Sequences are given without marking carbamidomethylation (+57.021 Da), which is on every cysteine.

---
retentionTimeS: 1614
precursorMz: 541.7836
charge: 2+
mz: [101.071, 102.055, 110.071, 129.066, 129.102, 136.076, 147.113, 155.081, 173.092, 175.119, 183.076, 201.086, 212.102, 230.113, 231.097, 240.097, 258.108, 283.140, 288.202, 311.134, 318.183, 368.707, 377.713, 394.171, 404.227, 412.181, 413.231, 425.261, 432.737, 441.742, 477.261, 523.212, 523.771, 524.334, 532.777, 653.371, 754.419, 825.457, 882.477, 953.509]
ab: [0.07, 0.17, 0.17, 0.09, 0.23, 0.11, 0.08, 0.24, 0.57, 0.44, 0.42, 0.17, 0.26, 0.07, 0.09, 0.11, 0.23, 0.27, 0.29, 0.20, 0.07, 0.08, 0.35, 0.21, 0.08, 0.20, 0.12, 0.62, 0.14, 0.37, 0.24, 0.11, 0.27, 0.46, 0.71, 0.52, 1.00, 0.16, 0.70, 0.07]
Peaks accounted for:
int. AG-CO	101.071
a1	102.055
imm(H)	110.071
int. AG	129.066
a2	173.092
y1	175.119
b2-H2O	183.076
b2	201.086
a3	230.113
int. TE	231.097
b3-H2O	240.097
b3	258.108
y2	288.202
b4-H2O	311.134
y5-H2O²⁺	318.183
y6-H2O²⁺	368.707
y6²⁺	377.713
y7-H2O²⁺	404.227
b5-H2O	412.181
y7²⁺	413.231
y3	425.261
y8-H2O²⁺	432.737
y8²⁺	441.742
y9²⁺	477.261
y4	524.334
p-H2O²⁺	532.777
y5	653.371
y6	754.419
y7	825.457
y8	882.477
y9	953.509
Top candidate: EAGATEVHLR (99%)
Modified residues: none
Chemical formula: C45H75N15O16
Calculated monoisotopic mass: 1081.5516 Da
Error: +0.9 ppm
Share of listed intensity explained: 83%
Backbone bonds with an ion: 9 of 9
Measured neutral mass: 1081.553 Da

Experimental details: The sample comes from Marchantia polymorpha. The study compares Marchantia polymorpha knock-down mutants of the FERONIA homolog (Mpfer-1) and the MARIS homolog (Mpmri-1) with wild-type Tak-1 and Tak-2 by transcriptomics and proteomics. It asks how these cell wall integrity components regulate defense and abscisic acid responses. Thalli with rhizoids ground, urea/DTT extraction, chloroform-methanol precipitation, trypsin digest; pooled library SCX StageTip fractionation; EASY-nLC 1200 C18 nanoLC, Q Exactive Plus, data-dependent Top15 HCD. Conditions of this sample: run type: fraction series; material: thallus with rhizoids; pooled conditions: Tak-1, Tak-2, Mpfer-1, Mpmri-1; extract: strong cation exchange fractionation; fraction: SCX fraction 8. The protein sample was treated with trypsin for digestion. Acquisition: HCD on Q Exactive Plus.